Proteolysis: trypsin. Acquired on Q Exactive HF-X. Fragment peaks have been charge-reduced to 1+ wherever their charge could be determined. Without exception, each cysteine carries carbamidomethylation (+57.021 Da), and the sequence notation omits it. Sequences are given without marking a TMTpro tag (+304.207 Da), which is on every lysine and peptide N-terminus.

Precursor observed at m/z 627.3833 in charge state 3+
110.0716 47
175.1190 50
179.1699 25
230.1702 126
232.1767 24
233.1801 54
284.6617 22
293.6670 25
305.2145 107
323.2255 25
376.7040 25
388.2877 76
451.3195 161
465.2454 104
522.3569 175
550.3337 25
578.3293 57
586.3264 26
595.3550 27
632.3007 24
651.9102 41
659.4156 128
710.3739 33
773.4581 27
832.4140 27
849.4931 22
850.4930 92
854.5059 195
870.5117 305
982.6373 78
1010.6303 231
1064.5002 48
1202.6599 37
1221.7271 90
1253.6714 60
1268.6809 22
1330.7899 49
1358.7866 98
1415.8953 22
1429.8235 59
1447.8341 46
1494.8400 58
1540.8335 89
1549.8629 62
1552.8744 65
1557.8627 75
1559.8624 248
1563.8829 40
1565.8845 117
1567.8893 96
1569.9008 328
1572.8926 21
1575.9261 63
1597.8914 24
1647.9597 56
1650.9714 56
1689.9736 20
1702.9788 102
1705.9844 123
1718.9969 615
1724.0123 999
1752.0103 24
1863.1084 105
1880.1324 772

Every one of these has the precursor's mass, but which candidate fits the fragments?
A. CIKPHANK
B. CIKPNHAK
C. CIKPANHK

Chosen: B (CIKPNHAK).

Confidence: almost certain, 99%
What each peak is:
- y1, 451.3195
- y2, 522.3569
- y3, 659.4156
- y4, 773.4581
- y5, 870.5117
- y6++, 651.9102
- y7, 1415.8953
- b1, 465.2454
- b2, 578.3293
- b3, 1010.6303
- b5, 1221.7271
- b6, 1358.7866
- b7, 1429.8235
- a2, 550.3337
- a3, 982.6373
- a6, 1330.7899
- precursor, 1880.1324
- Imm-H, 110.0716
- intact tag, 305.2145